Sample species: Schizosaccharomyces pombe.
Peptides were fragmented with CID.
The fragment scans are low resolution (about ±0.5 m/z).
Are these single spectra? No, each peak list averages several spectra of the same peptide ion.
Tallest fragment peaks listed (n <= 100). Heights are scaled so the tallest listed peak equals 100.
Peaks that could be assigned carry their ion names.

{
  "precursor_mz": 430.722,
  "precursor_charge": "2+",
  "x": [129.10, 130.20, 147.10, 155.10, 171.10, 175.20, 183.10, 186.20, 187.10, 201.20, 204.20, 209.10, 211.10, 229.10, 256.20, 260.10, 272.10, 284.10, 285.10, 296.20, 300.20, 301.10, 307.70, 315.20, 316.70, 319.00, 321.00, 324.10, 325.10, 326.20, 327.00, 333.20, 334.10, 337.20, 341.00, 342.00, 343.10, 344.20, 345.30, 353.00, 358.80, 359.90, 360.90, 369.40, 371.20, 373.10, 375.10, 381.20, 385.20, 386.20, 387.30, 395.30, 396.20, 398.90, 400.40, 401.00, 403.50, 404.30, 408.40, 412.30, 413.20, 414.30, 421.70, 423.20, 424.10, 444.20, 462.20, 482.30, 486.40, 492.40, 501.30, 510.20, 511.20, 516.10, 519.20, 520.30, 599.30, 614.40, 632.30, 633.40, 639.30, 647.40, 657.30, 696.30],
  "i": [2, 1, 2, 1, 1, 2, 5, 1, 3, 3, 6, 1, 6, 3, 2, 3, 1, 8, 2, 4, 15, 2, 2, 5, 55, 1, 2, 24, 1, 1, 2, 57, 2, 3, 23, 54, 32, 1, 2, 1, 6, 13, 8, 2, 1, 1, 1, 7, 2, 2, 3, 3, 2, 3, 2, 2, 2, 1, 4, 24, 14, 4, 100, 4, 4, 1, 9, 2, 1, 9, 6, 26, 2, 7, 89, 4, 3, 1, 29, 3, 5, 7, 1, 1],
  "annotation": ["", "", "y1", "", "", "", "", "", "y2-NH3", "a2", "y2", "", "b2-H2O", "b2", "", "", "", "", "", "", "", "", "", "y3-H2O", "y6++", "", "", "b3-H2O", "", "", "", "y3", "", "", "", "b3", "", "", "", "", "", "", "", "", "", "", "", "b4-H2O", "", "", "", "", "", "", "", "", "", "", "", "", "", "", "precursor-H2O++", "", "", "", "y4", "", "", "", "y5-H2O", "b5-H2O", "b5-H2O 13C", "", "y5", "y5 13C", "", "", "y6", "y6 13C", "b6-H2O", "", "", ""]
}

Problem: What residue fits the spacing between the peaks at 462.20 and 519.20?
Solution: Peak-to-peak difference 57.00; matches glycine (G), residue mass 57.02.

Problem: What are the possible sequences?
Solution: EVLGEEGK (confidence 99%)

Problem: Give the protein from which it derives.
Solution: Pyruvate kinase (pyk1, Q10208), residues 233 to 240.

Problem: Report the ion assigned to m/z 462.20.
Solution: The peak at m/z 462.20 is y4: the last 4 residues (EEGK), charge 1+.